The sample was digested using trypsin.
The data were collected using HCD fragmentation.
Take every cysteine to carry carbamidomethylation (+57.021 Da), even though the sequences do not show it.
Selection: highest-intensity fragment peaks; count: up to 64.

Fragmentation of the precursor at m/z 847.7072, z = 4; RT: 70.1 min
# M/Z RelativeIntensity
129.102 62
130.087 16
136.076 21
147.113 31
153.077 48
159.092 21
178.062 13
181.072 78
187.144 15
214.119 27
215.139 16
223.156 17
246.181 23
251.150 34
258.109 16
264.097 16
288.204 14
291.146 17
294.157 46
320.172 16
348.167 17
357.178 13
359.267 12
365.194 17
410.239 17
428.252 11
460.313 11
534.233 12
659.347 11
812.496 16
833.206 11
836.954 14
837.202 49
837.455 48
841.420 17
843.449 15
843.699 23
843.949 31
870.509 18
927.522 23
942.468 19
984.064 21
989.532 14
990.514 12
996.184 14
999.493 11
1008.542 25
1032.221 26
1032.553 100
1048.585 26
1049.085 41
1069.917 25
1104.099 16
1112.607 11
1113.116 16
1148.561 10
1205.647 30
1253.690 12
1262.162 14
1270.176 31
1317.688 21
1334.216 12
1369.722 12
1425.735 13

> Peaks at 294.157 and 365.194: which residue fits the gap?
The distance between the peaks is 71.037, which fits the residue mass of alanine (A), 71.037.

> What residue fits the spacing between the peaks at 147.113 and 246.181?
A residue mass of 99.068, that of valine (V), matches the observed gap of 99.068.

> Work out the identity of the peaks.
147.113 [y1+ +K]; 246.181 [y2+ +V]; 359.267 [y3+ +L]; 460.313 [y4+ +T]; 812.496 [y14++]; 927.522 [y16++ +DD]; 984.064 [y17++ +L]; 1048.585 [y18++ +E]; 1112.607 [y19++ +Q]; 1205.647 [y20++ +W]; 1270.176 [y21++ +E]; 1334.216 [y22++ +K]; 989.532 [y25+++ +EVA]; 1008.542 [y26+++ +G]; 1032.221 [y27+++ +A]; 1069.917 [y28+++ +L]; 181.072 [b1+ +[Carbamyl]-H]; 294.157 [b2+ +L]; 365.194 [b3+ +A]; 129.102 [y1-H2O+]; 130.087 [y1-NH3+]; 1104.099 [y19-NH3++]; 153.077 [a1+]; 843.449 [precursor-NH3++++]; 187.144 [int. LT-CO]; 215.139 [int. LT]; 258.109 [int. QE]; 357.178 [int. AGEV]; 428.252 [int. EVAK]; 159.092 [W immonium]; 843.699 [precursor-NH3++++ iso1]; 843.949 [precursor-NH3++++ iso2]; 1049.085 [y18++ iso1]; 1113.116 [y19++ iso1]

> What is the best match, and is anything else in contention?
{"[Carbamyl]-HLAGEVAKEWQELDDAEKVQREPLLTLVK": "confident"}

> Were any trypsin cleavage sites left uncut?
Missed cleavages: 3; C-terminal to K8, K18 and R21.

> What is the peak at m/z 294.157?
The ion b2+ gives the peak at m/z 294.157; it corresponds to the first 2 residues (HL), charge 1+.

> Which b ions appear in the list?
b1, b2 and b3.

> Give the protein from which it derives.
26S proteasome non-ATPase regulatory subunit 2 (PSMD2, Q13200), residues 161 to 189.